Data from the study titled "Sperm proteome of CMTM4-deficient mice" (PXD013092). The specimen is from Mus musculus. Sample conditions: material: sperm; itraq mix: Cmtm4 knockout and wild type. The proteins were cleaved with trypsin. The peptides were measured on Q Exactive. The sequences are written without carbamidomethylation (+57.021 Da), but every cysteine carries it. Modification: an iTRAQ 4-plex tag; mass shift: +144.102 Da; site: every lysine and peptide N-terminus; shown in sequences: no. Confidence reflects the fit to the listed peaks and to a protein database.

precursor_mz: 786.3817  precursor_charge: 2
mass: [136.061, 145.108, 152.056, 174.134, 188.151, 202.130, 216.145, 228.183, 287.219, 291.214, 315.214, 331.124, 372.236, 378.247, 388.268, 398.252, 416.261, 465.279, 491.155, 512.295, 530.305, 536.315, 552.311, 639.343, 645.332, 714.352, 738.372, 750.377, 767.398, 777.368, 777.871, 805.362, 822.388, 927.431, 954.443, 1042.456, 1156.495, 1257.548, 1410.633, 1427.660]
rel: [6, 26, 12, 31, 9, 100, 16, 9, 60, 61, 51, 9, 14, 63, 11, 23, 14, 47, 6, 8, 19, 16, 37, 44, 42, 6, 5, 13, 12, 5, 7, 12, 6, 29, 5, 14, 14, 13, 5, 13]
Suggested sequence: GITNDCQSSSSK (confident, 99%)
Mods: only the fixed ones | Elemental formula: C56[13C]6H106N18[15N]2O25S | Precursor error: -0.8 ppm | Matched intensity: 86% | Backbone bonds with an ion: 11 of 11 | Organism: Mus musculus
Fragment assignments: y1 291.214; y2 378.247; y3 465.279; y4 552.311; y5 639.343; y6 767.398; y7 927.431; y8 1042.456; y9 1156.495; y10 1257.548; b1 202.130; b2 315.214; b3 416.261; b4 530.305; b5 645.332; b6 805.362; y6-17 750.377; b3-18 398.252; b4-18 512.295; a1 174.134; a2 287.219; a3 388.268; prec-18^2 777.368; prec-17^2 777.871; internal TND 331.124; internal TNDC 491.155; whole tag 145.108